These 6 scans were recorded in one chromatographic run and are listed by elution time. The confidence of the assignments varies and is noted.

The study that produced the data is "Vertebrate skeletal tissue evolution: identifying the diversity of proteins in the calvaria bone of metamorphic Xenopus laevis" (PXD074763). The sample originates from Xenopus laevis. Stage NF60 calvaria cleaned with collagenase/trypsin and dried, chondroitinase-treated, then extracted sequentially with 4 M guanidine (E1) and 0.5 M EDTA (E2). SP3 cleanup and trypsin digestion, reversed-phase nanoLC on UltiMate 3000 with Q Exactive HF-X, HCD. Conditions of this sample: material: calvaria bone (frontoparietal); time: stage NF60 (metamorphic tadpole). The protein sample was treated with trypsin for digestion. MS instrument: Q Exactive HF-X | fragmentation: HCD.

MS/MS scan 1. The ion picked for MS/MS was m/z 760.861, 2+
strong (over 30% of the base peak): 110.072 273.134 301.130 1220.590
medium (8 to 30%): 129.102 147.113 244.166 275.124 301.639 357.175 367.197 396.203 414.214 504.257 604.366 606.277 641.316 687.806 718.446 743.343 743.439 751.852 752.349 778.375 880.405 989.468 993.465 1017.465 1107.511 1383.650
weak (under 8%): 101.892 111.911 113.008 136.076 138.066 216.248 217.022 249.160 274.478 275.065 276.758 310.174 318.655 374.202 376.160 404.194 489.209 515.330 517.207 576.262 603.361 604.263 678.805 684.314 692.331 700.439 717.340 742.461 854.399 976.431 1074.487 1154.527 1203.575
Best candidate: HYINTNHHHGYK (secure)
Calculated monoisotopic mass: 1519.7069 Da; Cleavages seen: 10 of 11; Specificity: one end was not made by the enzyme; Order not fixed by the main ion series: T5-N6
Ion assignments: 110.072 [immonium H], 129.102 [y1-18], 136.076 [immonium Y], 147.113 [y1], 273.134 [a2], 275.124 [internal HH], 301.130 [b2], 310.174 [y2], 367.197 [y3], 396.203 [b3-18], 414.214 [b3], 504.257 [y4], 606.277 [b10^2], 641.316 [y5], 678.805 [b11-18^2], 687.806 [b11^2], 692.331 [y11^2], 743.343 [b6], 751.852 [prec-18^2], 752.349 [prec-17^2], 778.375 [y6], 880.405 [b7], 976.431 [y8-17], 989.468 [a8], 993.465 [y8], 1017.465 [b8], 1107.511 [y9], 1154.527 [b9], 1203.575 [y10-17], 1220.590 [y10], 1383.650 [y11]

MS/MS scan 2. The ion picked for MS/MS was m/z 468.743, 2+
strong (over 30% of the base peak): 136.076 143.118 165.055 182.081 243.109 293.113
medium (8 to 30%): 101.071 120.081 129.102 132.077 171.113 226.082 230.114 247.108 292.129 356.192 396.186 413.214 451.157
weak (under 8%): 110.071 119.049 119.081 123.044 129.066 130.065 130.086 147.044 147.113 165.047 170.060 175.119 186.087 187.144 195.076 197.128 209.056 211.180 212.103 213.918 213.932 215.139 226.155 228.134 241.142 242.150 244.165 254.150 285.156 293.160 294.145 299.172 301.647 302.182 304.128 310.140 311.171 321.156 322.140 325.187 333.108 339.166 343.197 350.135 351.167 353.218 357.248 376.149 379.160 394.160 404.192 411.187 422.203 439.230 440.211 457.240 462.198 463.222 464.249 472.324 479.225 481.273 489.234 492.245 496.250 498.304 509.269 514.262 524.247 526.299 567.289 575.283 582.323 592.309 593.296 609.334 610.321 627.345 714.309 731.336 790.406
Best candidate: GINQLTQY (secure)
Calculated monoisotopic mass: 935.4712 Da; Cleavages seen: 6 of 7; Specificity: one end was not made by the enzyme; Order not fixed by the main ion series: G1-I2
Ion assignments: 101.071 [immonium Q], 136.076 [immonium Y], 143.118 [a2], 171.113 [b2], 182.081 [y1], 187.144 [internal LT-28], 197.128 [internal LT-18], 212.103 [internal TQ-18], 215.139 [internal LT], 228.134 [internal IN], 230.114 [internal TQ], 242.150 [internal QL], 243.109 [internal NQ], 285.156 [b3], 292.129 [y2-18], 293.113 [y2-17], 310.140 [y2], 325.187 [internal QLT-18], 343.197 [internal QLT], 356.192 [internal INQ], 394.160 [y3-17], 396.186 [b4-17], 411.187 [y3], 413.214 [b4], 457.240 [internal NQLT], 498.304 [a5], 509.269 [b5-17], 526.299 [b5], 609.334 [b6-18], 610.321 [b6-17], 627.345 [b6]

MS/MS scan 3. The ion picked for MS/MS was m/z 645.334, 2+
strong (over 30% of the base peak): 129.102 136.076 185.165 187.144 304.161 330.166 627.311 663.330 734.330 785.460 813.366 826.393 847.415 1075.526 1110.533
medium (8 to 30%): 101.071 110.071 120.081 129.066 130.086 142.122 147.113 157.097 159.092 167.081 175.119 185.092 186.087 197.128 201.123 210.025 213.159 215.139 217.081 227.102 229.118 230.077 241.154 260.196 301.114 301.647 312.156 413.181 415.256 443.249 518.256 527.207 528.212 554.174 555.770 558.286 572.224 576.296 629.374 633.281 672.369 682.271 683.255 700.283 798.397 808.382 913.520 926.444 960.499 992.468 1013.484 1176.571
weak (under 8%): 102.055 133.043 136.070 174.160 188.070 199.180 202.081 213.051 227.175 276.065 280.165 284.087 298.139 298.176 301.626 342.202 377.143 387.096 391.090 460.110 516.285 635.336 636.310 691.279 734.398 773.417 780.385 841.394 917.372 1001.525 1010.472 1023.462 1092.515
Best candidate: ITDLLTDVDER (favoured)
Ion assignments: 102.055 [immonium E], 175.119 [y1], 187.144 [a2], 197.128 [b2-18], 215.139 [b2], 304.161 [y2], 312.156 [b3-18], 330.166 [b3], 342.202 [internal DLL], 415.256 [a4], 443.249 [b4], 518.256 [y4], 633.281 [y5], 734.330 [y6], 847.415 [y7], 960.499 [y8], 1075.526 [y9], 1176.571 [y10]

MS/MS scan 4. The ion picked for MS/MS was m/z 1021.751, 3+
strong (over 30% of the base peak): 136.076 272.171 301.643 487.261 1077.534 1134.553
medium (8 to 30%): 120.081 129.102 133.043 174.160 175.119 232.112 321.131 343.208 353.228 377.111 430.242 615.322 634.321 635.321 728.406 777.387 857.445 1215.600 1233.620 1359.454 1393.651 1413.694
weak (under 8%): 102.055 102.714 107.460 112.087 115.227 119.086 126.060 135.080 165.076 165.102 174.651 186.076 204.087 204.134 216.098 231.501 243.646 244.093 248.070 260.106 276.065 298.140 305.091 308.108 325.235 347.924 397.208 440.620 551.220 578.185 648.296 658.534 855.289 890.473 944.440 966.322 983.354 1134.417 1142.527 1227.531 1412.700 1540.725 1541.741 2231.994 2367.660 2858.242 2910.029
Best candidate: C(cam)SGASDNYGATC(cam)DYFC(cam)VGGYELQGSPAR selected as M+1 (secure)
Calculated monoisotopic mass: 3061.2277 Da; Cleavages seen: 18 of 27; Order not fixed by the main ion series: C1-S2, A4-D6, N7-Y8, G9-A10, T11-D13, G19-Y20, P26-A27
Ion assignments: 102.055 [immonium E], 112.087 [immonium R-17], 120.081 [immonium F], 133.043 [a1], 136.076 [immonium Y], 175.119 [y1], 216.098 [internal SGA], 232.112 [internal C(cam)V-28], 248.070 [b2], 260.106 [internal C(cam)V], 276.065 [internal C(cam)D], 305.091 [b3], 308.108 [internal FC(cam)], 343.208 [y3], 377.111 [internal TC(cam)D], 430.242 [y4], 487.261 [y5], 578.185 [b6], 615.322 [y6], 728.406 [y7], 855.289 [b8], 857.445 [y8], 966.322 [b10-17], 983.354 [b10], 1077.534 [y10], 1134.553 [y11], 1215.600 [y12-18], 1233.620 [y12], 1359.454 [b13], 1393.651 [y13], 1540.725 [y14], 1541.741 [y14 iso1]

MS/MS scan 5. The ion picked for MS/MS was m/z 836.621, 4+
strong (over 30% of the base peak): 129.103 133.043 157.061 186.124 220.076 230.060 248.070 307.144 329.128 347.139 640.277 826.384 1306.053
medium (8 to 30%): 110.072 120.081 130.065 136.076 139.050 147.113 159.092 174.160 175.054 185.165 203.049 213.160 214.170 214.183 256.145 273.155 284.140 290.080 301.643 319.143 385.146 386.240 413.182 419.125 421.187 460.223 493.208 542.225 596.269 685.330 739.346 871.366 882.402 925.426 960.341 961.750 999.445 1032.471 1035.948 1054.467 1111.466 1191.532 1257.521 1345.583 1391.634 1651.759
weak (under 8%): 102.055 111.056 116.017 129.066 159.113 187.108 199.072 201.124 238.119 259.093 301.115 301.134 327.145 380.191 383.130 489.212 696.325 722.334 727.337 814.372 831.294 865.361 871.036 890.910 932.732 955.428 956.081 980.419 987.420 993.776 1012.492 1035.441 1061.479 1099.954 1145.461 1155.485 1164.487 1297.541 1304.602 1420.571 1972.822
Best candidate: C(cam)SVLSGKPWEEC(cam)EEPYSLHEWVFGEC(cam)K selected as M+1 (secure)
Calculated monoisotopic mass: 3341.4468 Da; Cleavages seen: 22 of 26; Order not fixed by the main ion series: S5-K7, P15-Y16, G24-E25
Ion assignments: 102.055 [immonium E], 110.072 [immonium H], 120.081 [immonium F], 129.103 [y1-18], 133.043 [a1], 136.076 [immonium Y], 147.113 [y1], 159.092 [immonium W], 159.113 [internal SV-28], 185.165 [internal VL-28], 186.124 [internal GK], 187.108 [internal SV], 201.124 [internal LS], 213.160 [internal VL], 220.076 [a2], 230.060 [b2-18], 248.070 [b2], 256.145 [internal PW-28], 259.093 [internal EE], 273.155 [internal SGK], 284.140 [internal PW], 290.080 [internal EC(cam)], 307.144 [y2], 319.143 [a3], 329.128 [b3-18], 347.139 [b3], 380.191 [internal LHE], 386.240 [internal LSGK], 413.182 [internal PWE], 419.125 [internal EEC(cam)], 460.223 [b4], 493.208 [y4], 542.225 [internal PWEE], 596.269 [y9^2], 640.277 [y5], 696.325 [y11^2], 727.337 [internal PYSLHE], 739.346 [y6], 826.384 [y13^2], 831.294 [internal PWEEC(cam)E], 871.036 [y20^3], 871.366 [y20^3 iso1], 890.910 [y14^2], 925.426 [y7], 955.428 [y15^2], 961.750 [y23^3], 999.445 [y24^3], 1032.471 [y25^3], 1035.441 [y16^2], 1035.948 [y16^2 iso1], 1054.467 [y8], 1061.479 [y26^3], 1099.954 [y17^2], 1155.485 [y18-18^2], 1164.487 [y18^2], 1191.532 [y9], 1257.521 [y19^2], 1297.541 [y20-17^2], 1304.602 [y10], 1306.053 [y20^2], 1391.634 [y11], 1651.759 [y13]

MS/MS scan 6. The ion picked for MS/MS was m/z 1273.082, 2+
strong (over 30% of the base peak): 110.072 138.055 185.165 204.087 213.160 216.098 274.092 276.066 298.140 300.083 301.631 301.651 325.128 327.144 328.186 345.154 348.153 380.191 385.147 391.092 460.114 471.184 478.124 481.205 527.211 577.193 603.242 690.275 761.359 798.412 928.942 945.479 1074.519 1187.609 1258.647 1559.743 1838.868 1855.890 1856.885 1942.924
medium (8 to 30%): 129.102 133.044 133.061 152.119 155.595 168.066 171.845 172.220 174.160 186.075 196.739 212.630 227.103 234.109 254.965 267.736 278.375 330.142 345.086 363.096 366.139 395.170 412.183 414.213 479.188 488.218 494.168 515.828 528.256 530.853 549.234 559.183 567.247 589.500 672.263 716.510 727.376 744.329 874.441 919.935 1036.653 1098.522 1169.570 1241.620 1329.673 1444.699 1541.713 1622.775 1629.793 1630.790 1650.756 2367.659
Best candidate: IVDC(cam)DSPEANDAALEALHYINTN (secure)
Calculated monoisotopic mass: 2544.1438 Da; Cleavages seen: 17 of 22; Specificity: one end was not made by the enzyme; Order not fixed by the main ion series: I1-V2, P7-E8, A9-N10, H18-I20
Ion assignments: 110.072 [immonium H], 133.044 [immonium C(cam)], 133.061 [y1], 185.165 [a2], 213.160 [b2], 216.098 [y2-18], 234.109 [y2], 298.140 [internal PEA], 328.186 [b3], 330.142 [y3-18], 345.086 [internal C(cam)DS-18], 348.153 [y3], 363.096 [internal C(cam)DS], 391.092 [internal DC(cam)D], 412.183 [internal PEAN], 414.213 [internal LHY], 478.124 [internal DC(cam)DS], 488.218 [b4], 527.211 [internal PEAND], 528.256 [internal HYIN], 603.242 [b5], 672.263 [b6-18], 690.275 [b6], 744.329 [y6-17], 761.359 [y6], 874.441 [y7], 919.935 [y17-17^2], 945.479 [y8], 1074.519 [y9], 1187.609 [y10], 1241.620 [y11-17], 1258.647 [y11], 1329.673 [y12], 1444.699 [y13], 1541.713 [y14-17], 1629.793 [y15], 1630.790 [y15 iso1], 1838.868 [y17-17], 1855.890 [y17], 1856.885 [y17 iso1], 1942.924 [y18]